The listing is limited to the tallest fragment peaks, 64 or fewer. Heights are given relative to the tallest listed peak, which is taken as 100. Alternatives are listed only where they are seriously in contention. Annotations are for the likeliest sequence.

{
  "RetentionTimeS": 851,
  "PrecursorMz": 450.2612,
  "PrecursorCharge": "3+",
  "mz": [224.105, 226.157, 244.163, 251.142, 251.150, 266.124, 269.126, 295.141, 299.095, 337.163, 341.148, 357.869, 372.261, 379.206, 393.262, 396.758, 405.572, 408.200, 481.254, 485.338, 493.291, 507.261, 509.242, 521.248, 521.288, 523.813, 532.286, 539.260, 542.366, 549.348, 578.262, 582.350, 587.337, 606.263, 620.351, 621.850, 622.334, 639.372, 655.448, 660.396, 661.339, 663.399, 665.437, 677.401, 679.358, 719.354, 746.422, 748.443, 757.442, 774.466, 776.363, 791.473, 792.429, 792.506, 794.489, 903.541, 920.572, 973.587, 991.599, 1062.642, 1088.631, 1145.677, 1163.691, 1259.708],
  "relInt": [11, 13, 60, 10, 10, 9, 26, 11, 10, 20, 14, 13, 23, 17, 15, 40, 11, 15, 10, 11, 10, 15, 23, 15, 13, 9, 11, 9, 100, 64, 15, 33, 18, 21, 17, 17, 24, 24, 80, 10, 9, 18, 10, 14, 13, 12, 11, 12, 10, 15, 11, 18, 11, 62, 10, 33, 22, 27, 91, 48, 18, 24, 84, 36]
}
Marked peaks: 244.163 -> y(2) | 372.261 -> y(3) | 485.338 -> y(4) | 542.366 -> y(5) | 655.448 -> y(6) | 792.506 -> y(7) | 396.758 -> y(7)++ | 920.572 -> y(8) | 991.599 -> y(9) | 1062.642 -> y(10) | 1163.691 -> y(11) | 582.350 -> y(11)++ | 639.372 -> y(12)++ | 226.157 -> y(2)-H2O | 903.541 -> y(8)-NH3 | 1145.677 -> y(11)-H2O | 1259.708 -> y(12)-H2O | 269.126 -> b(3)-H2O | 341.148 -> b(4)-NH3 | 539.260 -> b(6)-H2O | 251.150 -> int HL | 266.124 -> int QH | 337.163 -> int AQH | 379.206 -> int QHL | 408.200 -> int AAQH
Leading candidate: ANTAAQHLGLKPK - 0.99
Elemental formula: C59H101N19O17; Error: -0.4 ppm; Cleavages seen: 11 of 12; Protein's organism: Caulobacter vibrioides; Observed mass: 1347.762 Da; Stretches of unproven order: P12-K13

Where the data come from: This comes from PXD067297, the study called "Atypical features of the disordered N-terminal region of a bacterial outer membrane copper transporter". The sample comes from Caulobacter vibrioides NA1000. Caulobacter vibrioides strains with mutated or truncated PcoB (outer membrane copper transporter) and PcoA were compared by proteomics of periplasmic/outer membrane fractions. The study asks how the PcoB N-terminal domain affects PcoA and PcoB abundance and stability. Experimental condition: strain: NA1000; medium: PYE. The peptides result from digestion with trypsin. The instrument used was timsTOF Pro.